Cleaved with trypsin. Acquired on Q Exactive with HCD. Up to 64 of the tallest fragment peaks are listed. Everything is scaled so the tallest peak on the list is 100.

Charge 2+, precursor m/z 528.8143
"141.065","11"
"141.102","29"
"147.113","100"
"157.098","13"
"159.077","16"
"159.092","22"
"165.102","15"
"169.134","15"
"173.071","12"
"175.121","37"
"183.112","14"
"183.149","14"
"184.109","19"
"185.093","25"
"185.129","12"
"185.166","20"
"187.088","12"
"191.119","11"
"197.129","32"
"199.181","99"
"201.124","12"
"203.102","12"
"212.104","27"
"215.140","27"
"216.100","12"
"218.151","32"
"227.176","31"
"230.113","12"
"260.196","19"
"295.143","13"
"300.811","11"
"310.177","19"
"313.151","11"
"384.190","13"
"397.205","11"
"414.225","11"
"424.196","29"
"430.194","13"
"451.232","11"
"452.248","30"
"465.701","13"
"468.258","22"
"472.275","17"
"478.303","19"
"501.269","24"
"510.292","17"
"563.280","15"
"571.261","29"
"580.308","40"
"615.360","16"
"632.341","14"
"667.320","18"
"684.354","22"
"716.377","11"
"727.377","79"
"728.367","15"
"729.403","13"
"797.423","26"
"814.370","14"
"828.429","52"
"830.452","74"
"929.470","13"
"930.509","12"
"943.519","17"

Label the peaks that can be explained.
y1: 147.11
a2: 199.18
b2: 227.18
y2: 260.20
internal TNHA: 424.20
y8^2: 472.28
y4: 478.30
y5: 615.36
y6: 729.40
b7: 797.42
y7: 830.45

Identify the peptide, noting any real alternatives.
1) LLTNHAFIK (confident)
Probably mixed in: AGTTFQSFAK (2+, m/z 529.27): y2 218.15, b3 230.11, y4 452.25, y5 580.31, y6 727.38, y7 828.43, y8 929.47